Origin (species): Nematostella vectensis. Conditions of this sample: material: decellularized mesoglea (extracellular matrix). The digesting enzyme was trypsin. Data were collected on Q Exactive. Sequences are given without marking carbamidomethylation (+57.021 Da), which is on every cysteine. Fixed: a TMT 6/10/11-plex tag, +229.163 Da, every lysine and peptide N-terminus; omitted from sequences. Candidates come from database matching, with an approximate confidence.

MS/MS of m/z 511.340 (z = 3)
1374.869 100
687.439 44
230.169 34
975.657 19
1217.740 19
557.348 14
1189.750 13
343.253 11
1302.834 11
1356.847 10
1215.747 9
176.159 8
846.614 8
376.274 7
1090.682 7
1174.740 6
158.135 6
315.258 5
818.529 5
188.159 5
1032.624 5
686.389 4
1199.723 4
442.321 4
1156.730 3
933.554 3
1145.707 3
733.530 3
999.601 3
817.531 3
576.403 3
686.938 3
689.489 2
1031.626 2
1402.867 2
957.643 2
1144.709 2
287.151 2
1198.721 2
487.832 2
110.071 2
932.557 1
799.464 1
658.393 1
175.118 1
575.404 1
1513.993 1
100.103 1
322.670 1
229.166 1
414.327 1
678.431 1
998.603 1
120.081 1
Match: LVDELKK
Reliability: 55%
Other possibilities: LVDEIKK 40%
Measured neutral mass: 1530.998 Da
Identified fragments for the first candidate: 376.274 y(1), 733.530 y(2), 846.614 y(3), 975.657 y(4), 1090.682 y(5), 1189.750 y(6), 343.253 b(1), 442.321 b(2), 557.348 b(3), 686.389 b(4), 1156.730 b(6), 957.643 y(4)-H2O, 315.258 a(1), 414.327 a(2), 658.393 a(4), 230.169 cleaved tag